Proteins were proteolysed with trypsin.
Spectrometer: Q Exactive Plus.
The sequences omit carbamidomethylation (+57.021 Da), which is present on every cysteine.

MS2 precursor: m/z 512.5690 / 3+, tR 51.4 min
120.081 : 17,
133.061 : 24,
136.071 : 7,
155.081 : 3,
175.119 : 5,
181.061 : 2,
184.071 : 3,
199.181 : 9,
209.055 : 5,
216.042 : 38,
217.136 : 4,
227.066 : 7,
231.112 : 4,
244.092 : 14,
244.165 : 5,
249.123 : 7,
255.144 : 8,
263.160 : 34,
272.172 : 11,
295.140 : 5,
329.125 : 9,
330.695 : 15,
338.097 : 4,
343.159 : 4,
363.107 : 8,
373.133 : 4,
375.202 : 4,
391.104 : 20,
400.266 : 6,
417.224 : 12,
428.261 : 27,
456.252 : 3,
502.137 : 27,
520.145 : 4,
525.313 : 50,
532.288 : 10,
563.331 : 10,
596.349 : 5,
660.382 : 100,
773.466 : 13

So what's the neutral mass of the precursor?
It is 1534.685 Da, since (m/z − 1.00728) × 3 gives that value.

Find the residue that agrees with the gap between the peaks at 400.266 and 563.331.
A residue mass of 163.063, that of tyrosine (Y), matches the observed gap of 163.065.

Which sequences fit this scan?
DQEFY[Phospho]IPYRPK
Confidence: 0.99
Alternative assignments: none found

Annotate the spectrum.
{"immonium F": 120.081, "immonium Y(ph)": 216.042, "b2-NH3": 227.066, "b2": 244.092, "y2": 244.165, "y5^2": 330.695, "b3": 373.133, "y3": 400.266, "internal PYR": 417.224, "internal EFY[Phospho]-H2O": 502.137, "internal EFY[Phospho]": 520.145, "y4": 563.331, "y5": 660.382, "y6": 773.466}